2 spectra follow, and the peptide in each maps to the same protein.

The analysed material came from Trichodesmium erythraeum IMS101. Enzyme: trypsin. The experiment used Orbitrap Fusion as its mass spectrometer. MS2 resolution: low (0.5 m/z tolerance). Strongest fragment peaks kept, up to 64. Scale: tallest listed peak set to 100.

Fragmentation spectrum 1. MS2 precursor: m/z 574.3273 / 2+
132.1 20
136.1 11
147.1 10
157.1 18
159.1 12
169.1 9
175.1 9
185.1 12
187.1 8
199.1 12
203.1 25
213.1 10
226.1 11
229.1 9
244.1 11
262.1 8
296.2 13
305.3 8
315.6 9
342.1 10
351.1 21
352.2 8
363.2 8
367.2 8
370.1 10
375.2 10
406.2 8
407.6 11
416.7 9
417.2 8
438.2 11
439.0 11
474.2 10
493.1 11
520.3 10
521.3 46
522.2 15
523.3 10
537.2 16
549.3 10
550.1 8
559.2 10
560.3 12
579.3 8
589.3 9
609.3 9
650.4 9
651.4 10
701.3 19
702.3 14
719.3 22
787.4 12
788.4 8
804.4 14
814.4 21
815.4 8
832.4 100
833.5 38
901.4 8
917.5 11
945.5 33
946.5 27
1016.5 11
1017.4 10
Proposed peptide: ASHPQPTLLAL [99%]
Annotation:
132.1 y_1
203.1 y_2
159.1 b_2
296.2 b_3
521.3 b_5
719.3 b_7
832.4 b_8
945.5 b_9
1016.5 b_10
185.1 y_2-18
375.2 b_4-18
701.3 b_7-18
814.4 b_8-18
522.2 b_5 iso1
833.5 b_8 iso1

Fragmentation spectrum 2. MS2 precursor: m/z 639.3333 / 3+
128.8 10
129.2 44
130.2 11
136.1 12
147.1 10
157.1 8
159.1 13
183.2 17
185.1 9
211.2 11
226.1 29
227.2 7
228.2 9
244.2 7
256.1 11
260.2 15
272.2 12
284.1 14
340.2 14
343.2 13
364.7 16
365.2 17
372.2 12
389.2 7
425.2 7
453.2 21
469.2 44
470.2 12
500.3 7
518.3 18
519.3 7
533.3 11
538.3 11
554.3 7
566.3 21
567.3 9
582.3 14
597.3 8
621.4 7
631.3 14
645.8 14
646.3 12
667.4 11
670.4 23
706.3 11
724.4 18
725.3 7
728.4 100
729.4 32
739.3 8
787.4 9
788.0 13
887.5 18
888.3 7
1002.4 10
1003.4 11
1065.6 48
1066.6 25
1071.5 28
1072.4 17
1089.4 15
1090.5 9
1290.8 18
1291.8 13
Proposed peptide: ALMHLTGYDSVPIEEIK [99%]
Annotation:
147.1 y_1
260.2 y_2
389.2 y_3
518.3 y_4
631.3 y_5
728.4 y_6
364.7 y_6^2
185.1 b_2
453.2 b_4
566.3 b_5
284.1 b_5^2
667.4 b_6
724.4 b_7
887.5 b_8
1002.4 b_9
1089.4 b_10
129.2 y_1-18
372.2 y_3-17
500.3 y_4-18
706.3 b_7-18
1071.5 b_10-18
157.1 a_2
425.2 a_4
538.3 a_5
136.1 imm. Y
519.3 y_4 iso1
567.3 b_5 iso1
725.3 b_7 iso1
729.4 y_6 iso1
888.3 b_8 iso1
1072.4 b_10-18 iso1
1090.5 b_10 iso1

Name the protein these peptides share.
Transketolase (Tery_0450, Q119B5).

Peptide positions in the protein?
ALMHLTGYDSVPIEEIK (78-94), ASHPQPTLLAL (518-528).

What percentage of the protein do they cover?
covered=28; length=672 residues; coverage=4%